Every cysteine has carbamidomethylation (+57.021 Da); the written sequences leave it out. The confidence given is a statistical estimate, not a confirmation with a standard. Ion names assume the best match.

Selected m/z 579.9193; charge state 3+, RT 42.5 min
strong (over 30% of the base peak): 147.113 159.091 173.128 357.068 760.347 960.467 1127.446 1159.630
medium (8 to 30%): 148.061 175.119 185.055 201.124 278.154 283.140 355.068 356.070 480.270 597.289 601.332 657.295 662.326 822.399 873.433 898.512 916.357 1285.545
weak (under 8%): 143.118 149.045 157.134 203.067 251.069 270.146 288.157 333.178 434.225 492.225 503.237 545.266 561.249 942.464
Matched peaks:
147.11 → y1+
159.09 → imm W
203.07 → a2+
278.15 → y2+
492.23 → int. YRGD
503.24 → y12+++
822.40 → y6+
916.36 → b8+
1127.45 → b10+
Candidate: N[+0.9840]DGHYRGDPNWFMK
Probability: 0.40
Alternatives: something else [0.60]
Neutral mass: 1736.736 Da

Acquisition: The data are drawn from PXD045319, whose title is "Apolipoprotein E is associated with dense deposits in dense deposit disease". In terms of species, the sample is from Homo sapiens. Recorded for this sample: material: laser-microdissected glomeruli (FFPE kidney biopsy); clinical group: C3 glomerulonephritis. Proteins were cut into peptides with trypsin.